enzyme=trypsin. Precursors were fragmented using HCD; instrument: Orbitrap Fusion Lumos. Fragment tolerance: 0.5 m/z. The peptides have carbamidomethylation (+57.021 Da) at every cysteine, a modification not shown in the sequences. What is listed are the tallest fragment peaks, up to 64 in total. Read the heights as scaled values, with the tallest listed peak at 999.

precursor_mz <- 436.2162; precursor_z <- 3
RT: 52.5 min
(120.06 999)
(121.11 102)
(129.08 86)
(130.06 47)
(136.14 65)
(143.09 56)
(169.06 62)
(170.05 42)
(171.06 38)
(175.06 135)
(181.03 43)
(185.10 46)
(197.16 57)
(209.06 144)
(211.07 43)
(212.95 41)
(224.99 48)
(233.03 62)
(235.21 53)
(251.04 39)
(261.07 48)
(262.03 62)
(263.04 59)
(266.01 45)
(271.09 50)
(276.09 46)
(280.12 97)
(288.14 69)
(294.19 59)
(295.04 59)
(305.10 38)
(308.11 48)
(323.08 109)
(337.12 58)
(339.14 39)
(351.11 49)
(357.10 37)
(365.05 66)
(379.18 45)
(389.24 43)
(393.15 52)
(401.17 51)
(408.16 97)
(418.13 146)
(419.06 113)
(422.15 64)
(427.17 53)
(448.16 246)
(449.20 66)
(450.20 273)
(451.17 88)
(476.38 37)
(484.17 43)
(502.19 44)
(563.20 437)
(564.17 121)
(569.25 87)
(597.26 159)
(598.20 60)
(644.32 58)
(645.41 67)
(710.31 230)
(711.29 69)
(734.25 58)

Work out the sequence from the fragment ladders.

Precursor m/z 436.2162 at 3+ works out to 1305.627 Da neutral mass.

Stepping through the y ions from the C-terminus, beginning from water plus a proton (19.018):
y1 175.06: +156.04 = R
y2 288.14: +113.08 = L/I
y3 448.16: +160.02 = C(+57.02)
y4 563.20: +115.04 = D
y5 710.31: +147.11 = F
Remainder from the last y ion to MH+: 596.32 = a stretch that the mass alone does not identify

Starting from a proton (1.007), the b series reads from the N-terminus:
b2 209.06: +208.05 = a gap consistent with A + H
b3 280.12: +71.06 = A
b4 393.15: +113.03 = L/I
b5 450.20: +57.05 = G
b6 597.26: +147.06 = F

The steps fix {208.05}ALGFFDCLR, where a mass stands for residues that they leave open. L stands for leucine or isoleucine, which have the same mass.

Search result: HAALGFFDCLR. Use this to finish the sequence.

The gap of 208.05 is HA, calculated 208.096.
Its calculated mass is 1305.629 Da, and the precursor gives 1305.627.

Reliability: confident, 99%
Interpreted peaks:
  175.06 y1
  288.14 y2
  448.16 y3
  563.20 y4
  710.31 y5
  209.06 b2
  280.12 b3
  393.15 b4
  450.20 b5
  597.26 b6
  271.09 y2-NH3
  181.03 a2
  120.06 imm. F
  449.20 y3 M+1
  451.17 b5 M+1
  564.17 y4 M+1
  598.20 b6 M+1
  711.29 y5 M+1